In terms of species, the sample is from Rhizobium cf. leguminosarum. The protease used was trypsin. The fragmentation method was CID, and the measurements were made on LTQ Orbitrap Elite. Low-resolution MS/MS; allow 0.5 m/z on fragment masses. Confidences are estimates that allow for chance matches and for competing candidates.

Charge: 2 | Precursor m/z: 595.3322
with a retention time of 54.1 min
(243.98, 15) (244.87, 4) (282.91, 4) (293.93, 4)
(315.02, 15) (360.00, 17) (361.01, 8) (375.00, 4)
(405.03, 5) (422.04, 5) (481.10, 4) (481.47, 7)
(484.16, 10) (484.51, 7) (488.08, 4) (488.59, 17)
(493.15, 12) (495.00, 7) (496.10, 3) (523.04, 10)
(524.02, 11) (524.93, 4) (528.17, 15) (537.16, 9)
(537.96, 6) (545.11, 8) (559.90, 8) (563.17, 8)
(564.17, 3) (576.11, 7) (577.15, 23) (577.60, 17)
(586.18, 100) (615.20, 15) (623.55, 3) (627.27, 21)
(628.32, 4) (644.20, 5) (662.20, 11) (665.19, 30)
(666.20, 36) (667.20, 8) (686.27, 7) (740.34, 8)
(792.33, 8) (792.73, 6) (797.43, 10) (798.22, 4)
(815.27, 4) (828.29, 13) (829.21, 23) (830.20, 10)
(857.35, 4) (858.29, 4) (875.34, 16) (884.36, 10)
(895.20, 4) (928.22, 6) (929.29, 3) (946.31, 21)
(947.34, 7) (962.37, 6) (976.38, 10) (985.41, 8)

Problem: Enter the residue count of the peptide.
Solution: Its length is 12 residues.

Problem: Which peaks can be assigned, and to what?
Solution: 243.98 y2 +PK | 315.02 y3 +A | 528.17 y5 +NV | 627.27 y6 +V | 740.34 y7 +L | 797.43 y8 +G | 884.36 y9 +S | 985.41 y10 +T | 493.15 y10++ | 563.17 b6 | 662.20 b7 +V | 875.34 b9 +NV | 946.31 b10 +A | 484.16 y10-H2O++ | 375.00 b4-H2O | 545.11 b6-H2O | 644.20 b7-H2O | 857.35 b9-H2O | 422.04 a5 | 586.18 precursor-H2O++ | 564.17 b6 isotope | 628.32 y6 isotope | 947.34 b10 isotope

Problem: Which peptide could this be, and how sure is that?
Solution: {"GFTSGLVNVAPK": "99%"}

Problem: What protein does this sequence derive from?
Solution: Dihydrodipicolinate synthase family protein (A4A59_22450, A0A154IHC6, Rhizobium leguminosarum), residues 206 to 217 (other genes whose proteins hold it: 11).

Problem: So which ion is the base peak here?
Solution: The peak at m/z 586.18 is precursor-H2O++: the whole peptide after loss of water.

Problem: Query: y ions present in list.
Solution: y2, y3, y5, y6, y7, y8, y9 and y10.